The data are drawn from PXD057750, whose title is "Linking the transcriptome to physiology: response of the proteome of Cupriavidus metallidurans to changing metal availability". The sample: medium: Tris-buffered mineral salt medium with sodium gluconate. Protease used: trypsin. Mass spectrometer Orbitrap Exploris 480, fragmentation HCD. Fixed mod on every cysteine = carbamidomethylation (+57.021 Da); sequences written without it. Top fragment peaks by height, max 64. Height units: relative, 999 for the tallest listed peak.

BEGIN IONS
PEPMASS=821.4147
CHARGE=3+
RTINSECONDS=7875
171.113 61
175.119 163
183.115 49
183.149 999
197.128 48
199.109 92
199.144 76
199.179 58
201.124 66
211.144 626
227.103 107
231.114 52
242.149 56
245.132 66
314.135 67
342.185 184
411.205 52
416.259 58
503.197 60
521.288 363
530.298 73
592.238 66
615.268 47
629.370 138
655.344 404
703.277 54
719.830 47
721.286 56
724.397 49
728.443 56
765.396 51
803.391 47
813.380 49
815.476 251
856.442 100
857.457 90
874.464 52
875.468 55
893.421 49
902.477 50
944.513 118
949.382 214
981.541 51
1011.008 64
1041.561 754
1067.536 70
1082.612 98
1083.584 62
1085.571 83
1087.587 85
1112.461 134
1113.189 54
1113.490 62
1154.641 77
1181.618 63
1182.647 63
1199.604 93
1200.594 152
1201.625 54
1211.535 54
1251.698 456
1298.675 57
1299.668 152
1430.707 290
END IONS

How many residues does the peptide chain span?
Its length is 23 residues.

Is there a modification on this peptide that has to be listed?
Yes, the peptide has oxidation on M5.

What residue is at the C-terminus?
Arginine (R)

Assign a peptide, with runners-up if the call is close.
SGGTM[+15.9949]AAELDYVPLPESVVNQIR
Conf.: 99%
Competing matches: nothing close

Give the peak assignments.
y1 175.12; y3 416.26; y4 530.30; y5 629.37; y6 728.44; y7 815.48; y8 944.51; y9 1041.56; y9 2+ 521.29; y10 1154.64; y11 1251.70; b7 592.24; b8 721.29; b10 949.38; b11 1112.46; b12 1211.54; b6-H2O 503.20; b8-H2O 703.28; internal-PES 314.14

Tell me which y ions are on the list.
y1, y3, y4, y5, y6, y7, y8, y9, y10 and y11.

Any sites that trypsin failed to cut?
Missed cleavages: none.